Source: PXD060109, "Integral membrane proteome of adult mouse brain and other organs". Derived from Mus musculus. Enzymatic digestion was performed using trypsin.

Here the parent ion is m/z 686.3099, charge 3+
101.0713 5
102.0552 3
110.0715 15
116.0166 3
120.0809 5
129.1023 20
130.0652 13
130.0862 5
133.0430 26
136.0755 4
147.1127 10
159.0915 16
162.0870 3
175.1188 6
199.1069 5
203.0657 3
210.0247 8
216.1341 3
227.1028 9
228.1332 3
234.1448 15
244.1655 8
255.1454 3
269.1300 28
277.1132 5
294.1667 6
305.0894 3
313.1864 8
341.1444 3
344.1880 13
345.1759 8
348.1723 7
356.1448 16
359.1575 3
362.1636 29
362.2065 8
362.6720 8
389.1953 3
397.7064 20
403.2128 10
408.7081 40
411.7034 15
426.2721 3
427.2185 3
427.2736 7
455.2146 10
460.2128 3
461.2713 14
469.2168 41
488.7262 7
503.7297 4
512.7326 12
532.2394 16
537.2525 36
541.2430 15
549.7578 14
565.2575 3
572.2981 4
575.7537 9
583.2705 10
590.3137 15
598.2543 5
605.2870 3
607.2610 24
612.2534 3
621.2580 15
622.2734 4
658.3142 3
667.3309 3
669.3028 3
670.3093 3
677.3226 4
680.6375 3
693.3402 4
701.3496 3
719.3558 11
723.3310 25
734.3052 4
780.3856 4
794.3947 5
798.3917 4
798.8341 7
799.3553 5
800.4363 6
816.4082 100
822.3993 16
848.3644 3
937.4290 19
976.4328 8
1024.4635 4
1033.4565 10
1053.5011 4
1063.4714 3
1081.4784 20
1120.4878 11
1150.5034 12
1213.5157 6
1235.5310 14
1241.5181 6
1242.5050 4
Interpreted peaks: 147.1127 [y1] | 234.1448 [y2] | 362.2065 [y3] | 461.2713 [y4] | 590.3137 [y5] | 719.3558 [y6] | 816.4082 [y7] | 408.7081 [y7 2+] | 976.4328 [y8] | 488.7262 [y8 2+] | 1033.4565 [y9] | 1120.4878 [y10] | 294.1667 [b2] | 537.2525 [b4] | 269.1300 [b4 2+] | 723.3310 [b5] | 822.3993 [b6] | 411.7034 [b6 2+] | 937.4290 [b7] | 469.2168 [b7 2+] | 1024.4635 [b8] | 512.7326 [b8 2+] | 1081.4784 [b9] | 541.2430 [b9 2+] | 1241.5181 [b10] | 621.2580 [b10 2+] | 734.3052 [b12 2+] | 798.8341 [b13 2+] | 848.3644 [b14 2+] | 129.1023 [y1-H2O] | 130.0862 [y1-NH3] | 216.1341 [y2-H2O] | 345.1759 [y3-NH3] | 572.2981 [y5-H2O] | 701.3496 [y6-H2O] | 798.3917 [y7-H2O] | 460.2128 [b7-H2O 2+] | 503.7297 [b8-H2O 2+] | 1063.4714 [b9-H2O] | 532.2394 [b9-H2O 2+] | 612.2534 [b10-H2O 2+] | 1213.5157 [a10] | 680.6375 [p-NH3 3+] | 199.1069 [int PE-CO] | 203.0657 [int DS] | 227.1028 [int PE] | 228.1332 [int VQ] | 305.0894 [int SGC(+57.02)] | 356.1448 [int PEE] | 359.1575 [int VDSG] | 455.2146 [int PEEV] | 583.2705 [int PEEVQ] | 101.0713 [immonium Q] | 102.0552 [immonium E] | 110.0715 [immonium H] | 133.0430 [immonium C(cam)] | 159.0915 [immonium W]
Call: HRQDWVDSGC(+57.02)PEEVQSK - 99%
Mods: carbamidomethylation on C10; Formula: C85H129N27O31S; Mass error: +0.5 ppm; Bonds covered: 14 of 16; Protein: Plexin domain-containing protein 2 (Plxdc2, Q9DC11); Location: 362-378; Taxon: Mus musculus; Neutral mass: 2055.908 Da